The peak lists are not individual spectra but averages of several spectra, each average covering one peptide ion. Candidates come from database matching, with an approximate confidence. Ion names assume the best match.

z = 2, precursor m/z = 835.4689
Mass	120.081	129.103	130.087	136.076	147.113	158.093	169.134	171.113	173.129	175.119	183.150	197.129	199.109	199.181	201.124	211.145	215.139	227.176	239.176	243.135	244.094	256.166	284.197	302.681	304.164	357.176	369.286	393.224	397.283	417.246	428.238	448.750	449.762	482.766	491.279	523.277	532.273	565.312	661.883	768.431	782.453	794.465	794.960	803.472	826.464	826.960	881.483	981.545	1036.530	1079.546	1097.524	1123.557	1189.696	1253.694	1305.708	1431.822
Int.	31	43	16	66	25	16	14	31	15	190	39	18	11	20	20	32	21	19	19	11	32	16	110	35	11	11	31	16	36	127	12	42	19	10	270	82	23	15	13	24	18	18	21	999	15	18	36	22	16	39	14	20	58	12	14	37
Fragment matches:
  158.093 y1-NH3
  171.113 b2
  175.119 y1
  284.197 b3
  304.164 y2
  369.286 a4
  397.283 b4
  417.246 y3
  449.762 y7 2+
  491.279 y8-CH4SO 2+
  523.277 y8 2+
  532.273 y4
  803.472 prec-CH4SO 2+
  826.464 prec-H2O 2+
  826.960 prec-NH3 2+
  881.483 y7-NH3
  981.545 y8-CH4SO
  1189.696 b11-CH4SO
  1253.694 b11
  1431.822 b13-CH4SO
Match: IGLLLDM[Oxidation]PLRDIER
Confidence in the match: high
Organism: Escherichia coli

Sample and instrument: Organism of origin: Escherichia coli. Acquired with HCD fragmentation.